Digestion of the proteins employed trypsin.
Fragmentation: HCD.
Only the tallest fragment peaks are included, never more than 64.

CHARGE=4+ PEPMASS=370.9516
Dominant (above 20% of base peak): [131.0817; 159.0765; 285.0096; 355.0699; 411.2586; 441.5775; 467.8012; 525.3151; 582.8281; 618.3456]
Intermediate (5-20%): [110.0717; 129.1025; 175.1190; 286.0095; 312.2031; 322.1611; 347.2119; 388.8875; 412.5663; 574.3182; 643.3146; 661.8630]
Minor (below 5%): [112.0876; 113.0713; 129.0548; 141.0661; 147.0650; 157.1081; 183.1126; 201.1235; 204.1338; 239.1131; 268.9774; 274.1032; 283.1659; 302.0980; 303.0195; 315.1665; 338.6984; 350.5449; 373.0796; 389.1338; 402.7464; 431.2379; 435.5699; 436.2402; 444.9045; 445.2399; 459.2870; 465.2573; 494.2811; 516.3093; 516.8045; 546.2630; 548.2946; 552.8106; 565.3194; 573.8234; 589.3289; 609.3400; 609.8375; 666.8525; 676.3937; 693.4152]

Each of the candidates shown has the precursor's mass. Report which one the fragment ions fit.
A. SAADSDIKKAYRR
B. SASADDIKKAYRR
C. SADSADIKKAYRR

B, SASADDIKKAYRR. The b and y ions that match come to 15 for A, 19 for B and 16 for C.

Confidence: 0.99
Fragment matches: 175.12: y1 +R | 494.28: y3 +YR | 565.32: y4 +A | 283.17: y4²⁺ | 693.42: y5 +K | 347.21: y5²⁺ | 411.26: y6²⁺ +K | 467.80: y7²⁺ +I | 312.20: y7³⁺ | 525.32: y8²⁺ +D | 350.54: y8³⁺ | 582.83: y9²⁺ +D | 388.89: y9³⁺ | 618.35: y10²⁺ +A | 412.57: y10³⁺ | 661.86: y11²⁺ +S | 441.58: y11³⁺ | 465.26: y12³⁺ +A | 159.08: b2 +SA | 157.11: y1-H2O | 548.29: y4-NH3 | 676.39: y5-NH3 | 338.70: y5-NH3²⁺ | 402.75: y6-NH3²⁺ | 459.29: y7-NH3²⁺ | 516.31: y8-H2O²⁺ | 516.80: y8-NH3²⁺ | 573.82: y9-H2O²⁺ | 574.32: y9-NH3²⁺ | 609.34: y10-H2O²⁺ | 609.84: y10-NH3²⁺ | 141.07: b2-H2O | 131.08: a2 | 274.10: internal SAD | 302.10: internal ADD | 389.13: internal SADD | 112.09: imm R-NH3